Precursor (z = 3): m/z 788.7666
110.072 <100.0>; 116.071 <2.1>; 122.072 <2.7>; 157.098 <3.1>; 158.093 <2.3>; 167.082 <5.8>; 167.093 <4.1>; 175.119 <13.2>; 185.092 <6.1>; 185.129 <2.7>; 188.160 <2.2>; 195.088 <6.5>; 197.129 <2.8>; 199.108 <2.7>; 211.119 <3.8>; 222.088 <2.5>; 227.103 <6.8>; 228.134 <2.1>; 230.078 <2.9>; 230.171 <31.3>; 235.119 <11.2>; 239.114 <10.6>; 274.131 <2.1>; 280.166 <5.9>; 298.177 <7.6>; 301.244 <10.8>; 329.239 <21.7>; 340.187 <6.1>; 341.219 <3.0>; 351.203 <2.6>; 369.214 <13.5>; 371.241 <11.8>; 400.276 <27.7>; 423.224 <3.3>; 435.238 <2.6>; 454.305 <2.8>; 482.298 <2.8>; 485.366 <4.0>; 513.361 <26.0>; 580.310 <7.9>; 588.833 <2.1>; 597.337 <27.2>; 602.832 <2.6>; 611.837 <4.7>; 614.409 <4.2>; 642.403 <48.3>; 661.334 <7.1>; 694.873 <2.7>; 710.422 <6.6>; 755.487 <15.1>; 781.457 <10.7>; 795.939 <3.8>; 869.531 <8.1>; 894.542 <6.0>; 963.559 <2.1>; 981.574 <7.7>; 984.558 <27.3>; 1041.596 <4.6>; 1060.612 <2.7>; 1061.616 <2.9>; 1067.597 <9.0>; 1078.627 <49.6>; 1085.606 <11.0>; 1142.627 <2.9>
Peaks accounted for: {"175.12": "y1 +R", "435.24": "y3 +LM(ox)", "661.33": "y5 +PE", "1142.63": "y10", "329.24": "b1 +(tmt)-V", "400.28": "b2 +A", "513.36": "b3 +I", "642.40": "b4 +Q(deam)", "755.49": "b5 +L", "869.53": "b6 +N", "984.56": "b7 +D", "1085.61": "b8 +T", "611.84": "b9^2 +H", "795.94": "b13^2", "158.09": "y1-NH3", "371.24": "y3-CH4SO", "274.13": "y4-NH3^2", "597.34": "y5-CH4SO", "710.42": "y6-CH4SO", "781.46": "y7-CH4SO", "894.54": "y8-CH4SO", "981.57": "y9-CH4SO", "1078.63": "y10-CH4SO", "1067.60": "b8-H2O", "602.83": "b9-H2O^2", "694.87": "b11-H2O^2", "301.24": "a1", "485.37": "a3", "614.41": "a4", "157.10": "int(PS-CO)", "167.08": "int(PS-H2O)", "185.09": "int(PS)", "185.13": "int(AI)", "199.11": "int(PE-CO)", "211.12": "int(TH-CO)", "227.10": "int(PE)", "228.13": "int(LN)", "230.08": "int(ND)", "235.12": "int(HP)", "239.11": "int(TH)", "280.17": "int(PSL-H2O)", "298.18": "int(PSL)", "340.19": "int(IPE)", "369.21": "int(PSLA)", "482.30": "int(PSLAI)", "110.07": "imm(H)", "230.17": "cleaved tag"}
Candidate sequences:
- (tmt)-VAIQ(deam)LNDTHPSLAIPELM(ox)R (98%)
PTMs: a TMT 6/10/11-plex tag on the N-terminus, deamidation on Q4 and oxidation on M18 | Formula: C101[13C]4H175N26[15N]O32S | Precursor error: +2.5 ppm | Intensity explained: 91% | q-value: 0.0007

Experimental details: The sample material stems from Mus musculus. Sample conditions: strain: C57BL/6 background; material: tibialis anterior muscle; health: mixed: healthy and Duchenne muscular dystrophy models; time: 80 weeks of age; multiplexed genotypes: wild type, mdx, mdx52 (3 mice each); fraction: IEF fraction 56. Proteolytic enzyme: trypsin. MS/MS on Q Exactive, fragmentation by HCD.